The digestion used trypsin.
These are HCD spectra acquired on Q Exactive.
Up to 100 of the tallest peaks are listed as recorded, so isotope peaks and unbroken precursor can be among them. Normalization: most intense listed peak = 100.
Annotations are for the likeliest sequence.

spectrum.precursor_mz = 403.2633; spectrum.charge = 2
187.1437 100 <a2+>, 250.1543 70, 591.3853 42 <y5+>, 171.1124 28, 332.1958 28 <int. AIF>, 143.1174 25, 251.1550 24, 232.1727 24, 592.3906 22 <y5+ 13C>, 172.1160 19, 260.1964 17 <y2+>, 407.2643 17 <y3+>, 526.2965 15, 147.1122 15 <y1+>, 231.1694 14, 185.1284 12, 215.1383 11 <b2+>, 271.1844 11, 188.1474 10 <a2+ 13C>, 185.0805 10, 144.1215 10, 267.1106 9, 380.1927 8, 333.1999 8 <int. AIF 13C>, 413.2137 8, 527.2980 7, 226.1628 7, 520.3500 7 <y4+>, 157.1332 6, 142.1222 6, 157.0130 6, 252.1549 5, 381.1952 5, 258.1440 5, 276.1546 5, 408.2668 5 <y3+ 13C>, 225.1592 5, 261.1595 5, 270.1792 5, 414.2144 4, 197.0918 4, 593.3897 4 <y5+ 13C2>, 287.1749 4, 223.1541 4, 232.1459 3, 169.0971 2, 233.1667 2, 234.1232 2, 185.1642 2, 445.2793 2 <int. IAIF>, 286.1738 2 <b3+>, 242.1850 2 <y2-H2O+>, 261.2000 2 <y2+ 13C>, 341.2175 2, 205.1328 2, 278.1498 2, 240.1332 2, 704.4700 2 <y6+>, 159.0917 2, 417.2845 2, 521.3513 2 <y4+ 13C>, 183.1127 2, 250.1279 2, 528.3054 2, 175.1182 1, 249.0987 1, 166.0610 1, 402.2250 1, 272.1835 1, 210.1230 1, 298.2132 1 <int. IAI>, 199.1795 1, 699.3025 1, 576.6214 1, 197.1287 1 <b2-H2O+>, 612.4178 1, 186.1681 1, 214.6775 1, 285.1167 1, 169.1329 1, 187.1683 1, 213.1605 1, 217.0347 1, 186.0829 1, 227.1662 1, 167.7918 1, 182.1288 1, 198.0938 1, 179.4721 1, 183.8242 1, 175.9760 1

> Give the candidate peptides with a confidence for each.
TIAIFLK
How sure: near certain
Competing matches: none in contention

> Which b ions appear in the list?
b2 and b3.

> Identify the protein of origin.
Importin 9 (Ipo9, D4A857), residues 609 to 615.